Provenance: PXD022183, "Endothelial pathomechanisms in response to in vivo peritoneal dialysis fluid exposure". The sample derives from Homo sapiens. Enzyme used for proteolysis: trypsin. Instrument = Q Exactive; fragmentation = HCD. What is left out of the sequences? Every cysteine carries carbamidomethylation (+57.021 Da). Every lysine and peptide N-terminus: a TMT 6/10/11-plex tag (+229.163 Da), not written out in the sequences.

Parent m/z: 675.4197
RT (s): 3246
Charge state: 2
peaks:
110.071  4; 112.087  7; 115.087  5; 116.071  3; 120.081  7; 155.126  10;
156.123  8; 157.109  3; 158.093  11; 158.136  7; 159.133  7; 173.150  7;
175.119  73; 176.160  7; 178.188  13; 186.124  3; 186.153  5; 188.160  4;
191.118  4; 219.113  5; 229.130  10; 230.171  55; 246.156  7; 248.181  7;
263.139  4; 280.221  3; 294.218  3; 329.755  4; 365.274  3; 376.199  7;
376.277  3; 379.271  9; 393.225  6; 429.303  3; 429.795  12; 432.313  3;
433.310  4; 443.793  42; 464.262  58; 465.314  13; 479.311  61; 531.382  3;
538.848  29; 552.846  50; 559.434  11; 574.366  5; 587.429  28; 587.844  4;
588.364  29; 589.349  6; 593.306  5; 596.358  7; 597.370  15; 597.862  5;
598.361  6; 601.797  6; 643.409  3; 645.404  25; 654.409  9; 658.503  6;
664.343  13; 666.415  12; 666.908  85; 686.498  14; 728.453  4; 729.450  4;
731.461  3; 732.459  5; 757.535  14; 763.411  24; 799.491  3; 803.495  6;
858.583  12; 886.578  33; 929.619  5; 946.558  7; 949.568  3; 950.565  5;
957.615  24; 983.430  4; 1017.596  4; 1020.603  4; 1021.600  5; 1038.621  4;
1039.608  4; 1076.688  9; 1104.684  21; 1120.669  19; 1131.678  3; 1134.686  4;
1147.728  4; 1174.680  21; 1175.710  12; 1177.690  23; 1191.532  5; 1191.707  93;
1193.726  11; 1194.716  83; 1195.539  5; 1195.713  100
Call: KVAEAFAR (confidence 0.99)
Modified residues: only the fixed ones
Monoisotopic mass: 1348.8233 Da
Intensity explained: 51%
Cleavages seen: 7 of 7
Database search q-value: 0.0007
Protein: Glycerol-3-phosphate dehydrogenase [NAD(+)], cytoplasmic (GPD1, P21695)
Order not shown by the fragments: none
Annotation: 175.119: y1; 246.156: y2; 393.225: y3; 464.262: y4; 593.306: y5; 664.343: y6; 763.411: y7; 587.429: b1; 686.498: b2; 757.535: b3; 886.578: b4; 443.793: b4(2+); 957.615: b5; 479.311: b5(2+); 1104.684: b6; 552.846: b6(2+); 588.364: b7(2+); 157.109: y1-H2O; 158.093: y1-NH3; 229.130: y2-NH3; 376.199: y3-NH3; 559.434: a1; 658.503: a2; 858.583: a4; 929.619: a5; 1076.688: a6; 666.415: p-H2O(2+); 666.908: p-NH3(2+); 191.118: internal-AF-CO; 219.113: internal-AF; 112.087: imm. R-NH3; 120.081: imm. F; 230.171: whole tag